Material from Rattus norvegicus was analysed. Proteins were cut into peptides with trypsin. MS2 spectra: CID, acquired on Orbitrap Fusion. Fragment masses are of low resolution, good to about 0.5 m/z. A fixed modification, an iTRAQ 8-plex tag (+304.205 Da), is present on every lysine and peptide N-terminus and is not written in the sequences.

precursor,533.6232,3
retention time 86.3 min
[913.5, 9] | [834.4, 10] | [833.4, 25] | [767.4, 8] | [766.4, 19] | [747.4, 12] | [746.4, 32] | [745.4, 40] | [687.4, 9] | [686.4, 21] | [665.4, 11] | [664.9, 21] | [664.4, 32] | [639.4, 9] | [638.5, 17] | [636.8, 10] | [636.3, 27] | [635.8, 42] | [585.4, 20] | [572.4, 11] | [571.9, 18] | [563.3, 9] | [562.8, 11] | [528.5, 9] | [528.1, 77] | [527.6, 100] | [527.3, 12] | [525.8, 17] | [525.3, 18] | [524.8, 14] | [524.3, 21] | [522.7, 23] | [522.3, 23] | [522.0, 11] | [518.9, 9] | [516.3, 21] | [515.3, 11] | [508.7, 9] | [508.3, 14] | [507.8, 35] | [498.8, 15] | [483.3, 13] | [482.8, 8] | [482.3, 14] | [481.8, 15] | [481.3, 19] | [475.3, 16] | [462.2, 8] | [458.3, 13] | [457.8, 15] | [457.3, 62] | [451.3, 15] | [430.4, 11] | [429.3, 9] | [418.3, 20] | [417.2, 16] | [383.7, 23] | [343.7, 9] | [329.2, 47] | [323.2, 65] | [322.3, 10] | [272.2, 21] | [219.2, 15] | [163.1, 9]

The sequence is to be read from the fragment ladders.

The neutral mass is 1597.848 Da for the 3+ precursor at m/z 533.6232.

The y ions, taken from the C-terminus, build up from water plus a proton (19.018):
y2 272.2: +253.2 = a gap that may be P + R (this step gives no order)
y3 329.2: +57.0 = G
y4 457.3: +128.1 = Q
y5 585.4: +128.1 = Q
y6 686.4: +101.0 = T
y7 833.4: +147.0 = F
From the final y ion to the whole peptide (MH+): 765.5 = residues not identified by this step

b fragments, read from the N-terminus, starting with one proton (1.007):
b1 418.3: +417.3 = L/I with the terminal +304.21
b2 475.3: +57.0 = G
b3 638.5: +163.2 = Y
b4 766.4: +127.9 = Q
b5 913.5: +147.1 = F

What the steps support is LGYQFTQQG{253.2}; they leave the rest open. Read L as L or I.

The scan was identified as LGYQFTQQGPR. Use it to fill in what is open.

The gap of 253.2 is PR, calculated 253.154.
Total: 1597.852 Da calculated, 1597.848 Da from the precursor.

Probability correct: 99%
Assigned peaks:
y2	272.2
y3	329.2
y6++	343.7
y7++	417.2
b1	418.3
y4	457.3
b2	475.3
y8++	481.3
b6++	507.8
prec-H2O+++	527.6
b7++	571.9
y5	585.4
b8++	635.8
b3	638.5
b3 13C	639.4
b9++	664.4
y6	686.4
y6 13C	687.4
b4	766.4
b4 13C	767.4
y7	833.4
y7 13C	834.4
b5	913.5